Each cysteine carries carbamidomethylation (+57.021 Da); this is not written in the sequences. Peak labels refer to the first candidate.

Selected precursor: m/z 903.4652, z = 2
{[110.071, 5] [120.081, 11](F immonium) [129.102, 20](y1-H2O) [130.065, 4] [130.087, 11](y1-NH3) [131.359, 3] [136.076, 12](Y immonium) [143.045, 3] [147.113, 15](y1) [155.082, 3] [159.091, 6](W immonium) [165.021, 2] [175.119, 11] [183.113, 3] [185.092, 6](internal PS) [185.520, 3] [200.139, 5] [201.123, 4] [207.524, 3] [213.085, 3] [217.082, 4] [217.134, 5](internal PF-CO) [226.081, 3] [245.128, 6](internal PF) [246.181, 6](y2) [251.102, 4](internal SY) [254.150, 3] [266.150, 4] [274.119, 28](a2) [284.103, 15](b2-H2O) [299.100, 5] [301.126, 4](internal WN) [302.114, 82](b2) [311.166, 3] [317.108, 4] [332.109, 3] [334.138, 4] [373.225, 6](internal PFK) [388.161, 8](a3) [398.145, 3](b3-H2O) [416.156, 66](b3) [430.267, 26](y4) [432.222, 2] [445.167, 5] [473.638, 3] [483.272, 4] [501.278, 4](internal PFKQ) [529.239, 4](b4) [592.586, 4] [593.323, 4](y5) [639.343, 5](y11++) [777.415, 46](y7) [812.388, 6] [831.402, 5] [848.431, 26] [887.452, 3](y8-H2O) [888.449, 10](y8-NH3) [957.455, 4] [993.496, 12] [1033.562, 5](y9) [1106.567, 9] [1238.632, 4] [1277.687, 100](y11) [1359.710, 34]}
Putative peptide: DWNIPFKQPSYPSVK, high
PTMs: none | Chemical formula: C86H124N20O23 | Calculated mass: 1804.9148 Da | Mass error: +0.6 ppm | Bonds covered: 9 of 14 | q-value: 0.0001 | From protein: MKI67 FHA domain-interacting nucleolar phosphoprotein (NIFK, Q9BYG3) | Measured neutral mass: 1804.916 Da

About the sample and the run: The sample under study is from Homo sapiens. The sample: strain: MCF7; material: whole cell lysate; extract: affinity pull-down on immobilised UNC0965 (biotinylated UNC0638). The sample was digested using trypsin. The mass spectrometer was Q Exactive. Fragments with a clear isotope pattern were recalculated as singly charged ions.